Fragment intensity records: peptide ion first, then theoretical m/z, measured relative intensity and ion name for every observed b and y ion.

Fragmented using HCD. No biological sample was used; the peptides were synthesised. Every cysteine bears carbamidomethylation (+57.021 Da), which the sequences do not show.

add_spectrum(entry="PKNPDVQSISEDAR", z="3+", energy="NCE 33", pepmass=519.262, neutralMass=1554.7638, mass=[175.119,181.095,226.155,246.156,276.642,289.132,326.177,340.198,345.674,361.183,389.190,390.206,433.722,453.220,490.226,533.780,552.278,577.258,608.794,651.346,690.342,691.333,729.863,777.374,779.405,866.437,905.432,979.521,1004.501,1216.580], abundance=[6,1,9,49,19,3,7,9,2,11,1,8,7,1,12,1,13,100,1,9,20,6,1,46,5,8,5,1,1,1], annotation=["y1","y3++","b2","y2","b5++","y5++","b6++","b3","y6++","y3","y7++","b7++","b8++","y8++","y4","b10++","b5","y5","y11++","b6","y6","b13++","y13++","y7","b7","b8","y8","b9","y9","y11"])

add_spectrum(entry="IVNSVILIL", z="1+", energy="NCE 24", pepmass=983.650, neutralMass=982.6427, mass=[414.235,513.303,626.387,739.471,852.555], abundance=[8,27,45,100,91], annotation=["b4","b5","b6","b7","b8"])

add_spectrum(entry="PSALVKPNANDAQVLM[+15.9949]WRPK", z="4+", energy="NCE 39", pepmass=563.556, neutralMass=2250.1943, mass=[147.113,185.092,244.166,256.129,367.194,369.213,400.267,423.736,468.282,496.780,554.293,586.346,589.812,628.337,653.841,733.381,828.420,846.465,945.534,992.552,1178.616], abundance=[52,62,60,74,13,60,19,16,42,12,100,75,20,9,11,92,17,50,22,20,12], annotation=["y1","b2","y2","b3","y5++","b4","y3","y6++","b5","b10++","b11++","y4","b12++","y16+++","b13++","y5","y14++","y6","y7","b10","b12"])

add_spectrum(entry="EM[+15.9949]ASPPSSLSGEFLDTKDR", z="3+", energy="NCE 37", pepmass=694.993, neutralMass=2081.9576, mass=[175.119,277.085,519.289,634.315,727.860,747.400,776.386,824.912,894.468,1023.511,1080.532,1167.564,1367.680,1454.712,1551.765], abundance=[35,12,44,20,12,12,33,100,25,7,36,58,10,7,19], annotation=["y1","b2","y4","y5","y13++","y6","y14++","y15++","y7","y8","y9","y10","y12","y13","y14"])

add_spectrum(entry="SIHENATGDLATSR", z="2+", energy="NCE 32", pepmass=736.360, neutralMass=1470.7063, mass=[175.119,262.151,338.182,363.199,434.236,467.225,547.320,581.268,636.302,652.305,662.347,692.844,719.368,820.416,891.453,925.401,1005.496,1038.485,1109.522,1134.539,1271.597], abundance=[5,1,34,4,4,15,23,6,100,9,3,2,14,28,22,5,53,1,1,45,7], annotation=["y1","y2","b3","y3","y4","b4","y5","b5","y12++","b6","y6","y13++","y7","y8","y9","b9","y10","b10","b11","y11","y12"])

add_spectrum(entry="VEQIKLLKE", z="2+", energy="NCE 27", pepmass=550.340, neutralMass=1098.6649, mass=[148.060,229.118,276.155,357.177,389.239,436.284,470.261,476.813,500.806,502.324,598.356,630.419,711.440,743.503,824.524,871.561,952.619,1000.604], abundance=[30,89,64,67,13,64,22,37,78,19,8,52,35,52,87,100,10,21], annotation=["y1","b2","y2","b3","y3","y7++","b4","b8++","y8++","y4","b5","y5","b6","y6","b7","y7","b8","y8"])

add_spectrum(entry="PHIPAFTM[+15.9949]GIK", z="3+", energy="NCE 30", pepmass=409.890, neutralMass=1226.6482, mass=[147.113,159.113,223.132,235.119,260.197,283.154,317.218,348.203,356.689,464.254,516.293,565.301,663.361,712.370,783.407], abundance=[20,1,8,100,6,3,16,53,2,15,32,40,7,13,2], annotation=["y1","y3++","b4++","b2","y2","y5++","y3","b3","y6++","y4","b5","y5","b6","y6","y7"])

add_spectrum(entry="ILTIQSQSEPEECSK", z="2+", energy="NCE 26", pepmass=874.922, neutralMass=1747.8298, mass=[147.113,227.175,234.145,328.223,394.175,441.307,523.218,569.366,654.772,656.398,711.314,749.313,761.838,784.456,818.380,878.356,965.388,1000.531,1093.447,1180.479,1308.537,1421.621,1522.669], abundance=[5,37,9,54,16,9,12,9,9,4,7,100,9,3,4,18,38,5,19,74,49,16,16], annotation=["y1","b2","y2","b3","y3","b4","y4","b5","y11++","b6","y12++","y6","y13++","b7","y14++","y7","y8","b9","y9","y10","y11","y12","y13"])

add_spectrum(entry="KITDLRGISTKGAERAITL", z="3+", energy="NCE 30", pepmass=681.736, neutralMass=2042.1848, mass=[132.102,233.150,242.186,458.261,479.788,530.311,607.367,793.473,830.473,850.986,901.510,958.052], abundance=[12,10,8,7,4,5,13,51,43,9,100,58], annotation=["y1","y2","b2","b4","y9++","y10++","b11++","y15++","y8","y16++","y17++","y18++"])

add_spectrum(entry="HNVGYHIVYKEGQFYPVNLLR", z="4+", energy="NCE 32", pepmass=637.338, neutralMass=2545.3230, mass=[175.119,252.109,288.203,351.178,354.664,356.229,401.287,408.199,411.206,437.761,447.563,460.741,466.570,509.256,515.330,542.272,558.279,571.262,606.320,612.634,614.398,644.985,659.363,670.841,699.352,708.321,711.451,732.404,763.381,803.762,813.936,821.405,836.915,863.470,874.515,918.447,920.012,988.541,1016.507,1021.583,1083.537,1206.663,1335.706], abundance=[6,7,2,2,37,23,2,2,18,4,1,10,1,1,16,5,5,14,2,5,11,1,2,2,2,12,100,3,4,2,4,4,7,6,11,3,3,1,1,5,3,2,2], annotation=["y1","b2","y2","b3","b6++","y6++","y3","b4","b7++","y7++","b11+++","b8++","b12+++","b13+++","y4","b9++","b14+++","b5","b10++","b15+++","y5","b16+++","y16+++","b11++","b12++","b6","y6","y12++","b13++","y20+++","y13++","b7","b14++","y14++","y7","b15++","y15++","y16++","b17++","y8","b9","y10","y11"])

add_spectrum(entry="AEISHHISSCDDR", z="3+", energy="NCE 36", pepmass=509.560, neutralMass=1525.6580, mass=[175.119,201.087,283.105,290.146,314.171,326.621,370.137,405.173,438.222,495.209,538.262,563.738,565.203,607.254,652.236,663.796,675.321,728.318,739.268,852.352,989.411,1126.469,1213.501], abundance=[41,47,1,69,1,1,1,7,1,36,4,17,10,17,24,12,11,5,100,68,52,2,2], annotation=["y1","b2","y4++","y2","b3","y5++","y6++","y3","b8++","y8++","b5","y9++","y4","y10++","y5","y11++","b6","y12++","y6","y7","y8","y9","y10"])

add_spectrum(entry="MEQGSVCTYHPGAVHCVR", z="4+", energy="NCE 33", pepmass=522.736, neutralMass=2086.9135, mass=[175.119,261.090,286.142,335.676,389.149,432.880,434.218,448.232,486.224,516.761,519.247,571.277,598.293,648.817,670.345,728.832,741.382,778.366,798.404,821.883,850.393,895.457,914.422,1032.516], abundance=[26,38,14,5,4,8,21,82,37,44,15,31,20,44,15,100,6,23,19,12,25,97,10,6], annotation=["y1","b2","y4++","y5++","b3","y11+++","y3","y8++","y12+++","y9++","y13+++","y4","y10++","y11++","y5","y12++","y6","y13++","y7","y14++","y15++","y8","y16++","y9"])

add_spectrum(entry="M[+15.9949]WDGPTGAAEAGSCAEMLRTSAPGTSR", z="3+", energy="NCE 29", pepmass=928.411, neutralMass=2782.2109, mass=[175.119,334.122,449.149,506.170,812.383,840.893,876.412,940.933,976.452,1011.970,1040.481,1091.005,1139.531,1168.042,1225.555,1318.595], abundance=[10,42,28,18,6,53,58,51,97,26,88,19,68,100,96,7], annotation=["y1","b2","b3","b4","y15++","y16++","y17++","y18++","y19++","y20++","y21++","y22++","y23++","y24++","y25++","y26++"])